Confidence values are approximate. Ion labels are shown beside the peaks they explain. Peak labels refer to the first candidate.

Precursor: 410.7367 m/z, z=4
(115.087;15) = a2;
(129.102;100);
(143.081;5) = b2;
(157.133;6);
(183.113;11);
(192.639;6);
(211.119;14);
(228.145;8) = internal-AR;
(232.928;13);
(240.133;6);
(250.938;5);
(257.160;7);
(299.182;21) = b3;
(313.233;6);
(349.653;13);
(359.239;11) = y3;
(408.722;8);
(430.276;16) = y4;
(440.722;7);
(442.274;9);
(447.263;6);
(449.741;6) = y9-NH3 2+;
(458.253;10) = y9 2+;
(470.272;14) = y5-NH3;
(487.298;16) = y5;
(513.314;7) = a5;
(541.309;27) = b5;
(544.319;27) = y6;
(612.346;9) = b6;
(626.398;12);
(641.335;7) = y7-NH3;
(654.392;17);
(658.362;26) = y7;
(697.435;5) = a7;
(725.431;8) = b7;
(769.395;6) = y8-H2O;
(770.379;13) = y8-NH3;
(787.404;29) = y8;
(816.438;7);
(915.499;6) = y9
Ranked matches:
- AARLEALKENGGARLA (prob. 99%)
PTMs: none; Chemical formula: C69H122N24O22; Theoretical neutral mass: 1638.9166 Da; Protein: Apolipoprotein A-I (APOA1, P02647)

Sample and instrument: Organism: Homo sapiens. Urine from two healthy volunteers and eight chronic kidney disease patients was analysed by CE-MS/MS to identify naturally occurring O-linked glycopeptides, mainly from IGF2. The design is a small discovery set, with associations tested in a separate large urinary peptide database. Recorded for this sample: material: urine; method: CE-MS/MS, Orbitrap Velos, positive mode, HCD. Undigested sample; no protease applied.